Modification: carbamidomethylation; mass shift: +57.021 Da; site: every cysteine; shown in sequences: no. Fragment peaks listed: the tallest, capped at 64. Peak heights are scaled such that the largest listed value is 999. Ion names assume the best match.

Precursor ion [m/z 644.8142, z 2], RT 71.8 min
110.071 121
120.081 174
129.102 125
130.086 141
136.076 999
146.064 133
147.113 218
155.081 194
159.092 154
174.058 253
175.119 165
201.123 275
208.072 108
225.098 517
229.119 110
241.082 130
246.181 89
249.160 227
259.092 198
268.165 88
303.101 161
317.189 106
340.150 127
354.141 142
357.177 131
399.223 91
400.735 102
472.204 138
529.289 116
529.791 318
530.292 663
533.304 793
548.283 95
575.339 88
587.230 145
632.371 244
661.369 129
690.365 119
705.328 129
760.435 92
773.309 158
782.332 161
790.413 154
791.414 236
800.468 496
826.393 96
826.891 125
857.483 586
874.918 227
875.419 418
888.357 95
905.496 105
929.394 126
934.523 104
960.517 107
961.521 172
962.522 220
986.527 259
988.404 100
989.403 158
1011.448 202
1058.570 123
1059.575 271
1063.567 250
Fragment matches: 146.064: a1, 174.058: b1, 175.119: y1, 268.165: int. PAV, 303.101: b2, 400.735: y8++, 533.304: y5, 632.371: y6, 800.468: y8, 857.483: y9, 986.527: y10
Peptide candidates:
#1 (+42.01)-MEEGPAVGTLSR 99%
Precursor error: +0.7 ppm
Backbone bonds with an ion: 7 of 11
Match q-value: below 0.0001
Protein match: Biogenesis of lysosome-related organelles complex 1 subunit 4 (Bloc1s4, Q8VED2)
Observed mass: 1287.614 Da
Order not shown by the fragments: P5-A6, G8-S11

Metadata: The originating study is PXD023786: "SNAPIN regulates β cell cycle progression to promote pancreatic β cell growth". Sample species: Mus musculus. The study asks how SNAPIN promotes pancreatic beta cell growth. Flag-tagged SNAPIN or an empty vector was expressed in mouse Min6 beta cells and immunoprecipitated with Flag beads in triplicate, and the bound proteins were identified by LC-MS/MS to find SNAPIN-interacting proteins. Protease: trypsin. Precursors were fragmented using HCD; instrument: Orbitrap Fusion Lumos.